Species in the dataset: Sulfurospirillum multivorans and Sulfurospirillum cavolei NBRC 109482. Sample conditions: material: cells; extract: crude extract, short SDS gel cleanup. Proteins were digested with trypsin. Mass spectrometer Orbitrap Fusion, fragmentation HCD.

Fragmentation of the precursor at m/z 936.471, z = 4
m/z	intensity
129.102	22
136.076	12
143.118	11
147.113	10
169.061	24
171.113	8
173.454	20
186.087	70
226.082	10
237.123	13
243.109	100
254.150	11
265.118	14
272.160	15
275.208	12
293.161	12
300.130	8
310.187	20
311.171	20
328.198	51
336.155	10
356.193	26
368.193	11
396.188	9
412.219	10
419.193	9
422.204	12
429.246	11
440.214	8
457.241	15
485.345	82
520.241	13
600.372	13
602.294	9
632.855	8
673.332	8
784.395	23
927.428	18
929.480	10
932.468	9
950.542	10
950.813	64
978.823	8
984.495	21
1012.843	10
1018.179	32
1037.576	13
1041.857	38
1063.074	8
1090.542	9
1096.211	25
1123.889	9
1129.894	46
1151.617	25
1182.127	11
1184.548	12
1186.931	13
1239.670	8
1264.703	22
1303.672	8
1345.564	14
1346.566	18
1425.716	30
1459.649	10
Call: GQGITYATTPM(ox)GADHTAGYAVATNILNSGGHVDPLKK
ID confidence: 99%
Modified residues: oxidation on M11; Cleavages seen: 19 of 36; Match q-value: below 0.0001; Measured neutral mass: 3741.855 Da; Residues whose order the peaks leave open: G1-Q2, P10-M11, G12-D14, H15-T16, A17-I25, G29-V32, P34-L35
Fragment ions: 129.102 = y1-H2O, 136.076 = imm(Y), 143.118 = internal-GI-CO, 147.113 = y1, 169.061 = b2-NH3, 171.113 = internal-GI, 186.087 = b2, 226.082 = b3-NH3, 237.123 = internal-TY-CO, 243.109 = b3, 254.150 = internal-GIT-H2O, 265.118 = internal-TY, 272.160 = internal-GIT, 275.208 = y2, 328.198 = a4, 336.155 = internal-TYA, 356.193 = b4, 429.246 = a5, 440.214 = b5-NH3, 457.241 = b5, 485.345 = y4, 600.372 = y5, 602.294 = b6-H2O, 632.855 = y12^2+, 673.332 = b7-H2O, 950.542 = y9, 950.813 = y28^3+, 984.495 = y29^3+, 1018.179 = y30^3+, 1037.576 = y10, 1041.857 = y31^3+, 1063.074 = y21^2+, 1096.211 = y32^3+, 1129.894 = y33^3+, 1151.617 = y11, 1182.127 = y23^2+, 1264.703 = y12, 1303.672 = y26^2+, 1425.716 = y28^2+